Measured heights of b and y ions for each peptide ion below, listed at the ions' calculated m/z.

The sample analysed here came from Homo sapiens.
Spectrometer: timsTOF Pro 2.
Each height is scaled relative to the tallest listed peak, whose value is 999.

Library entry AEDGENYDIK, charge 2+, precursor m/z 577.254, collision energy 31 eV
260.197(118) [y2],
316.114(128) [b3],
373.135(61) [b4],
375.224(148) [y3],
538.287(140) [y4],
616.221(130) [b6],
652.330(281) [y5],
779.284(156) [b7],
781.373(135) [y6],
838.394(26) [y7],
894.311(69) [b8],
953.421(999) [y8],
1082.464(115) [y9]

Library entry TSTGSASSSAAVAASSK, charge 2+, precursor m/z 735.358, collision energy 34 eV
234.145(156) [y2],
321.177(153) [y3],
347.156(170) [b4],
392.214(526) [y4],
434.188(166) [b5],
463.251(519) [y5],
505.225(643) [b6],
562.320(310) [y6],
592.257(226) [b7],
633.357(326) [y7],
679.289(183) [b8],
704.394(519) [y8],
766.321(330) [b9],
791.426(346) [y9],
837.358(176) [b10],
878.458(463) [y10],
908.396(200) [b11],
965.490(999) [y11],
1007.464(270) [b12],
1036.527(170) [y12],
1078.501(150) [b13],
1123.559(200) [y13],
1149.538(166) [b14],
1180.580(43) [y14],
1236.570(103) [b15],
1281.628(33) [y15],
1323.602(90) [b16]

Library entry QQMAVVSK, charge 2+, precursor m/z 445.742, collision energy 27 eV
234.145(793) [y2],
333.213(471) [y3],
432.282(999) [y4],
459.202(256) [b4],
503.319(660) [y5],
558.270(339) [b5],
634.359(570) [y6],
657.339(182) [b6],
762.418(223) [y7]